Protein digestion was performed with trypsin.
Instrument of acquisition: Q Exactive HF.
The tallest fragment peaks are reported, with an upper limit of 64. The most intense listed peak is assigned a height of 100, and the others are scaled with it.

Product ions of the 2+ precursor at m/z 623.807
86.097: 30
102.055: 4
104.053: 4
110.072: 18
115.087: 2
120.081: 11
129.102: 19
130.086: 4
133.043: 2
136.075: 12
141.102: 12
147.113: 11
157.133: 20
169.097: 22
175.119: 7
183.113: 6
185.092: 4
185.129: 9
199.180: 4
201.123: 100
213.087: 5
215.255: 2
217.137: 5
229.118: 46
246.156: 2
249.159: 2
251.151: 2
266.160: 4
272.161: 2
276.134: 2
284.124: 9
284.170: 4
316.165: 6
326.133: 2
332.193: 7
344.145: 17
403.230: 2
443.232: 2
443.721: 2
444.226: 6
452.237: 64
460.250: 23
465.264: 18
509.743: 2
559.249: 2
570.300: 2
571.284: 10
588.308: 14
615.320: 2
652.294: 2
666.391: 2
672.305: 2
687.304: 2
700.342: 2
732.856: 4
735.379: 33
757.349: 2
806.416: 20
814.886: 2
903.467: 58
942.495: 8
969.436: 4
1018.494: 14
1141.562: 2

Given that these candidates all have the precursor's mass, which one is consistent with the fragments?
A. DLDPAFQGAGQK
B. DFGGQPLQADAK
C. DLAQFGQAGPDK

A. Matches among the b and y ions: 12 for A, 1 for B and 5 for C.

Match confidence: 0.99
Marked peaks: 86.097: imm(L/I), 120.081: imm(F), 129.102: y1-H2O+, 130.086: y1-NH3+, 141.102: internal PA-CO, 147.113: y1+, 169.097: internal PA, 185.092: internal DP-CO, 201.123: a2+, 213.087: internal DP, 229.118: b2+, 276.134: internal FQ, 284.124: internal DPA, 316.165: internal PAF, 326.133: b3-H2O+, 332.193: y3+, 344.145: b3+, 403.230: y4+, 443.721: y9-NH3++, 444.226: internal PAFQ, 452.237: y9++, 460.250: y5+, 571.284: y6-NH3+, 588.308: y6+, 735.379: y7+, 806.416: y8+, 903.467: y9+, 1018.494: y10+